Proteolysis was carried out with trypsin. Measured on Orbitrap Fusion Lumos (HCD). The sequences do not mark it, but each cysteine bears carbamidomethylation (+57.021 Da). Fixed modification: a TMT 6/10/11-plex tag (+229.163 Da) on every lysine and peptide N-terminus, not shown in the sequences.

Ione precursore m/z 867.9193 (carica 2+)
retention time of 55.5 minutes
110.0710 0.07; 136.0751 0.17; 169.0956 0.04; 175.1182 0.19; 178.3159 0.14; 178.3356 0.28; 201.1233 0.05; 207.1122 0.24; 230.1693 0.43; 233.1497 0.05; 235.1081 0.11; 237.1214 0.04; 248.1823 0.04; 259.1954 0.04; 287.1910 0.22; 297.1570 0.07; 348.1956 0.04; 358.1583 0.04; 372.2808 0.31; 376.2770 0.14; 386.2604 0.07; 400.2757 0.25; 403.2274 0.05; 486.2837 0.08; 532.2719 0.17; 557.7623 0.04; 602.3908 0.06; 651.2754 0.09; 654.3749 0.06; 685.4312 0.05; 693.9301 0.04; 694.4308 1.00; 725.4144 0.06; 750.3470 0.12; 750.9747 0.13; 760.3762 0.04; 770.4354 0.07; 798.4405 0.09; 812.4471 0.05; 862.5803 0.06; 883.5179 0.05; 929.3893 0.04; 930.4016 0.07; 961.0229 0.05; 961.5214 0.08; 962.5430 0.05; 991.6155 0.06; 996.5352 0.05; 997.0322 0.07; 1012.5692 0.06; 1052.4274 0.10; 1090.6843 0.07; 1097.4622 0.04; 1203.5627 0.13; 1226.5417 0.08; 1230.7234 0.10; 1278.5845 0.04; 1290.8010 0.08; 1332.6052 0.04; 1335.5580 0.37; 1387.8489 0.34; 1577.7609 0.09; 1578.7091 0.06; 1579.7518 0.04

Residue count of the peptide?
13 residues in total.

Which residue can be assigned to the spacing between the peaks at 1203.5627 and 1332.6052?
Observed 129.0425, residue mass 129.0426, matched to glutamate (E).

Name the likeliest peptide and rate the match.
GLPWSCSADEVQ[Deamidated]R (near certain, 98%)

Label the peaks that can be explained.
175.1182 y1+
230.1693 whole tag
259.1954 a1+
287.1910 b1+
358.1583 EVQ[Deamidated] internal
372.2808 a2+
400.2757 b2+
403.2274 y3+
532.2719 y4+
770.4354 b5+
1052.4274 y9+
1203.5627 b9+
1332.6052 b10+
1335.5580 y11+

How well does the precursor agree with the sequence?
Calculated m/z 867.9196 implies an error of -0.3 ppm.

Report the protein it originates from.
Heterogeneous nuclear ribonucleoprotein H (HNRNPH1, P31943), residues 17 to 29.

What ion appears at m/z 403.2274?
The signal at m/z 403.2274 corresponds to y3+, namely the last 3 residues (VQR), charge 1+.

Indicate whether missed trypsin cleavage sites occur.
Count: 0.